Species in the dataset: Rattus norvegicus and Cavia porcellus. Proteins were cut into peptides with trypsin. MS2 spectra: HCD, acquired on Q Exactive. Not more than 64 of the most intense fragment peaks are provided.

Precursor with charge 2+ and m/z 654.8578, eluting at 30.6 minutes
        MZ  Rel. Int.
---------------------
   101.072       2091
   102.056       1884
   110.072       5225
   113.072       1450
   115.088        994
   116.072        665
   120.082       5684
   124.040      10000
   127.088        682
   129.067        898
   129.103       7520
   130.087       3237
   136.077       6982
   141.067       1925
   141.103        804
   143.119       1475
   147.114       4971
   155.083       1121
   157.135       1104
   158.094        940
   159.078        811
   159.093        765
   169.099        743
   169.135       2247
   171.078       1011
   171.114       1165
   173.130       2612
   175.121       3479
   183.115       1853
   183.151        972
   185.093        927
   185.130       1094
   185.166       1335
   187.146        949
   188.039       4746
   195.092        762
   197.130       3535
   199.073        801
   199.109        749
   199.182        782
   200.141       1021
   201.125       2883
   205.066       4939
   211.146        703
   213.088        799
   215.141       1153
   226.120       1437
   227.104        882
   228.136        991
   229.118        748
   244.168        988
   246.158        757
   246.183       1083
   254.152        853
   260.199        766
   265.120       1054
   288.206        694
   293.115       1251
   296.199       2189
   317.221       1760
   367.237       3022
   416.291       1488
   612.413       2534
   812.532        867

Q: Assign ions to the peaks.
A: y1 +K at 147.114; y2 +V at 246.183; y3 +A at 317.221; y4 +V at 416.291; y6 +PV at 612.413; y8 +SL at 812.532; b2 +GM[Oxidation] at 205.066; y1-H2O at 129.103; y1-NH3 at 130.087; b2-CH4SO at 141.067; PVV internal at 296.199; PVVA internal at 367.237; imm E at 102.056; imm Y at 136.077

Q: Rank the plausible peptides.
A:
  GM[Oxidation]YESLPVVAVK (confidence 99%)

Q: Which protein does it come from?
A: Alpha-1-inhibitor 3 (A1i3, P14046, Rattus norvegicus), residues 701 to 712 (shared; other genes: 1).

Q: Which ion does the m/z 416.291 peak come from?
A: The ion observed at m/z 416.291 is y4. It represents the last 4 residues (VAVK), charge 1+.

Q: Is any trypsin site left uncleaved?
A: It has none.